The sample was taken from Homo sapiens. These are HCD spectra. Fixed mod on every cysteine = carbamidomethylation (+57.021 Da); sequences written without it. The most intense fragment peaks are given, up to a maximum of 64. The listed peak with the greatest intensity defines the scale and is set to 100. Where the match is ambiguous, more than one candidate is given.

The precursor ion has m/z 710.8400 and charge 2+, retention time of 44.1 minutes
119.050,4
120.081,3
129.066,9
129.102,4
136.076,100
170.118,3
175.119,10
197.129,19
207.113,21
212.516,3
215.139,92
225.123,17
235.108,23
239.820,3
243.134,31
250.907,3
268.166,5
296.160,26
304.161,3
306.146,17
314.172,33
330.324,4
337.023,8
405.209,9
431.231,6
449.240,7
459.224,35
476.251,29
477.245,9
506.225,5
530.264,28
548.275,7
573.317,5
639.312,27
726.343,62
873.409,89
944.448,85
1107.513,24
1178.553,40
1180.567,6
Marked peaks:
  136.076 Y immonium
  215.139 a2
  873.409 y7
  944.448 y8
  726.343 y6
  1178.553 y10
  459.224 b4-H2O
  314.172 b3
  243.134 b2
  476.251 y4
  530.264 b5-H2O
  639.312 y5
  296.160 b3-H2O
  1107.513 y9
  235.108 AY internal
  207.113 AY-CO internal
  225.123 b2-H2O
  306.146 AYA internal
  175.119 y1
  405.209 y3
  548.275 b5
  304.161 y2
  120.081 F immonium
Shortlist:
* EIAYAFSYATER: 0.99
Formula: C65H93N15O21 | Monoisotopic mass: 1419.6670 Da | Explained intensity: 89% | Source protein: Protocadherin beta-7 (PCDHB7, Q9Y5E2) | Observed mass: 1419.665 Da